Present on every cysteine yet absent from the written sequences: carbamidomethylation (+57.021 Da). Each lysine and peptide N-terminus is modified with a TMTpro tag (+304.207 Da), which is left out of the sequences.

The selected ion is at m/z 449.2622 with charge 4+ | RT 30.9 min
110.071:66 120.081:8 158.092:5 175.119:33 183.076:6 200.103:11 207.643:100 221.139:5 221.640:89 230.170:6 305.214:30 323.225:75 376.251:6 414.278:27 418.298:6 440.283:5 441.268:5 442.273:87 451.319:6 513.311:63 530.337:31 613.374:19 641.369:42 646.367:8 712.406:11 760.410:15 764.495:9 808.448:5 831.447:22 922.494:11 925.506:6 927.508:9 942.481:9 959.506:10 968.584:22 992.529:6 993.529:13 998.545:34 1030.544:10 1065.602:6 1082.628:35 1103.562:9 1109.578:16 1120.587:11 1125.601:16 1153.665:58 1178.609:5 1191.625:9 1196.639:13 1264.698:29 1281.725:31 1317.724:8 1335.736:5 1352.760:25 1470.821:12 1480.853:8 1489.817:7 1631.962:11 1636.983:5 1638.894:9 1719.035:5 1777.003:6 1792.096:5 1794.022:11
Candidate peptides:
1. HAQASYRQPK: 99%
Modifications: only the fixed ones
Chemical formula: C67[13C]14H130N20[15N]4O21
Calculated monoisotopic mass: 1793.0193 Da
Precursor error: +0.2 ppm
Share of listed intensity explained: 51%
Bonds covered: 5 of 9
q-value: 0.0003
Source protein: Titin (Ttn, A0A8I5ZUN3)
Measured neutral mass: 1793.020 Da
Residues whose order the peaks leave open: S5-P9
Peak labels:
110.071,imm. H
200.103,int(AQ)
221.640,b1++
305.214,whole tag
414.278,a1
442.273,b1
451.319,y1
513.311,b2
613.374,a3
641.369,b3
712.406,b4
1065.602,y6-NH3
1082.628,y6
1153.665,y7
1264.698,y8-NH3
1281.725,y8
1335.736,y9-NH3
1352.760,y9
1794.022,precursor

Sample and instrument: The material is from Rattus norvegicus. The protease here was trypsin. Acquired on Q Exactive HF.